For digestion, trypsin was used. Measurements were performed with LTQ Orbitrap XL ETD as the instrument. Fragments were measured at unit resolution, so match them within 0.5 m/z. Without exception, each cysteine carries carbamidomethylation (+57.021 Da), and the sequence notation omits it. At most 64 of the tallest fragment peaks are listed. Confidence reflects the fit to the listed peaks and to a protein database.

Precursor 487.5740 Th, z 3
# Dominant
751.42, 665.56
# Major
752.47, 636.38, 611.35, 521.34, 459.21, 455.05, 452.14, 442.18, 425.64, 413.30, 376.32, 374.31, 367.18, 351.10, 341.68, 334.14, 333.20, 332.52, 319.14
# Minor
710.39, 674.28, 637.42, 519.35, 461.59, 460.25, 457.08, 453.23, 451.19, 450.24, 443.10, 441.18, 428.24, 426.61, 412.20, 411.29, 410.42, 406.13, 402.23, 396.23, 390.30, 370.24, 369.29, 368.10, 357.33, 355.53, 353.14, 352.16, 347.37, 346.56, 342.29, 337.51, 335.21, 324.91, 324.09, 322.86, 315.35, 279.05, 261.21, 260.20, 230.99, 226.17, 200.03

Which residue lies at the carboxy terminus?
K, lysine.

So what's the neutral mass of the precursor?
Using (m/z − 1.00728) × 3, the mass is 1459.700 Da.

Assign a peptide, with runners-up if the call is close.
MKYTSVDDFINK (secure)

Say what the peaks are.
260.20 -> b2+; 261.21 -> y2+; 374.31 -> y3+; 376.32 -> y6++; 413.30 -> b7++; 521.34 -> y4+; 611.35 -> b5+; 636.38 -> y5+; 637.42 -> y5+ iso1; 665.56 -> y11++; 710.39 -> b6+; 751.42 -> y6+; 752.47 -> y6+ iso1